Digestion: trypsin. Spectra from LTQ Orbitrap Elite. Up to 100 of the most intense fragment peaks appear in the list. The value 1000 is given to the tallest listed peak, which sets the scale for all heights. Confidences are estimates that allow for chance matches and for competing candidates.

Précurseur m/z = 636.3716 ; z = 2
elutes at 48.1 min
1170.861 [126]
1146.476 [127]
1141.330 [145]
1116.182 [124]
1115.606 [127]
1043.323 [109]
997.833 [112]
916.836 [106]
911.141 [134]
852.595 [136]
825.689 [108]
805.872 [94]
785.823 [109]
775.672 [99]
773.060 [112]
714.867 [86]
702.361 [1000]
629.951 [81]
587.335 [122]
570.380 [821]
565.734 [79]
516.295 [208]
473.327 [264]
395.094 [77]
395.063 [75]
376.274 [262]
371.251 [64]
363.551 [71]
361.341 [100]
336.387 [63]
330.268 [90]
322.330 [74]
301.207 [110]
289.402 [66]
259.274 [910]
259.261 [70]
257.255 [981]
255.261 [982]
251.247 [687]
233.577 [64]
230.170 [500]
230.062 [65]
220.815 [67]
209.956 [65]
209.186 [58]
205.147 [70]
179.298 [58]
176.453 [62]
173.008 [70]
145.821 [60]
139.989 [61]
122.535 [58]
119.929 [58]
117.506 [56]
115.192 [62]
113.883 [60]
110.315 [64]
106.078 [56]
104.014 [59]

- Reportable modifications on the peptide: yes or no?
  The answer is yes: a TMT 6/10/11-plex tag on the N-terminus and a TMT 6/10/11-plex tag on K9.

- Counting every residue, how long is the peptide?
  Residue count: 9.

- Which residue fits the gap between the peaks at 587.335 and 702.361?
  The gap equals 115.026 and corresponds to aspartate (D), which has a residue mass of 115.027.

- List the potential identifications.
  {"[+229.1629]-ASGAADPPK[+229.1629]": "99%"}

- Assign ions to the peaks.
  376.274: y1
473.327: y2
570.380: y3
301.207: b1
516.295: b4
587.335: b5
702.361: b6
230.170: intact tag

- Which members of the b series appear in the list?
  b1, b4, b5 and b6.